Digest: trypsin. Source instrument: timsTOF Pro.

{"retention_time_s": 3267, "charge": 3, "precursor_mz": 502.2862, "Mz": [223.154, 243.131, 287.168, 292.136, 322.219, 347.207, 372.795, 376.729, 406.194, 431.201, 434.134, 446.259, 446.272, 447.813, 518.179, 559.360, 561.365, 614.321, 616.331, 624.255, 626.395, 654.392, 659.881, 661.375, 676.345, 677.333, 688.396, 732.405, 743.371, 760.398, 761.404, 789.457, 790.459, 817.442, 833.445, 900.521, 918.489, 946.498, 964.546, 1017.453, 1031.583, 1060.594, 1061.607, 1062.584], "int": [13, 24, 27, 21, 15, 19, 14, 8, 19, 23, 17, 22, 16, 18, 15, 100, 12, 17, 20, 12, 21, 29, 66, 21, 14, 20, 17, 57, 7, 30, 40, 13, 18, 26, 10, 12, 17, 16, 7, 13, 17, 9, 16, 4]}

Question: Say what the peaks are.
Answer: 347.207 is y3 +TAR | 446.272 is y4 +V | 559.360 is y5 +L | 688.396 is y6 +E | 964.546 is y8 +LY | 1061.607 is y9 +P | 659.881 is y11^2 +TR | 654.392 is b6 | 817.442 is b7 +Y | 946.498 is b8 +E | 833.445 is y7-H2O | 626.395 is a6 | 789.457 is a7 | 406.194 is int(LYE) | 616.331 is int(PLYEL)

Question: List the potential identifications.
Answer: SVTRPLYELVTAR, 99%

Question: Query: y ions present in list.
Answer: y3, y4, y5, y6, y8, y9 and y11.

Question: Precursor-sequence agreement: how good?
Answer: Compared with the calculated m/z (502.2876), the error amounts to -2.8 ppm.

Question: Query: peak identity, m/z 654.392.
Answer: It is b6 at m/z 654.392: the first 6 residues (SVTRPL), charge 1+.